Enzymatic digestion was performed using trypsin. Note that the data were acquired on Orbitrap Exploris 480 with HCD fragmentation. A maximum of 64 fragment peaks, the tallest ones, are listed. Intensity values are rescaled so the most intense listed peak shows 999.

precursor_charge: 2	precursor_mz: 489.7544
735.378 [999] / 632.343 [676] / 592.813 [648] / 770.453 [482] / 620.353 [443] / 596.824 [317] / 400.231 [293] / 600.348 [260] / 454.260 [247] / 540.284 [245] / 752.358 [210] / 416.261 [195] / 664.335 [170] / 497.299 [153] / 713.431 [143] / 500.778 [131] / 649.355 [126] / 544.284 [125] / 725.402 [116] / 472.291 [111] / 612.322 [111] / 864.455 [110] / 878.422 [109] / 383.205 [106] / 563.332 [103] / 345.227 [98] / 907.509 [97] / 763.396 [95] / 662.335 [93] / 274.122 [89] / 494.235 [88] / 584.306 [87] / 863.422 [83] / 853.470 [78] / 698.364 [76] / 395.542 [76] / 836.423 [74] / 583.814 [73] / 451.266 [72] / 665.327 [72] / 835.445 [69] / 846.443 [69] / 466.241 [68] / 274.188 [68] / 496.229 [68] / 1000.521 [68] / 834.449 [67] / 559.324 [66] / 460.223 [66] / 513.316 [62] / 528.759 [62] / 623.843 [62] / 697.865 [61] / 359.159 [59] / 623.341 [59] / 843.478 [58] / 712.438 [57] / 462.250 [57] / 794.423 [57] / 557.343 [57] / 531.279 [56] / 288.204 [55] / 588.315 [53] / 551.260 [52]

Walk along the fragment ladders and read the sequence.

The precursor at m/z 489.7544, charge 2+, has a neutral mass of 977.494 Da.

Start at 19.018 (water plus a proton) and follow the y series from the C-terminus:
y2 288.204: +269.186 = a gap that fits L/I + R (order open)
y3 345.227: +57.023 = G
y4 416.261: +71.034 = A
y5 563.332: +147.071 = F
y6 620.353: +57.021 = G
y7 735.378: +115.025 = D
y8 834.449: +99.071 = V
Beyond the last y ion, up to the whole peptide (MH+): 144.05 = a gap that fits G + S (order open)

Putting the steps together: [gap 144.05]VDGFAG[gap 269.186]. This is not a full sequence.

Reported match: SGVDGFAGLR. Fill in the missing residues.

144.05 Da is SG, whose residues add up to 144.053.
269.186 Da is LR, whose residues add up to 269.185.
Its calculated mass is 977.493 Da, and the precursor gives 977.494.

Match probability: 99%
Explained peaks: 288.204 y2+, 345.227 y3+, 359.159 b4+, 416.261 y4+, 563.332 y5+, 620.353 y6+, 735.378 y7+, 834.449 y8+, 835.445 y8+ 13C
Apparently also in the isolation window: AMALGDHGLSLPQR, 3+, precursor 489.26. Ions: 274.122 b3+, 400.231 y3+, 513.316 y4+, 600.348 y5+, 713.431 y6+, 770.453 y7+, 907.509 y8+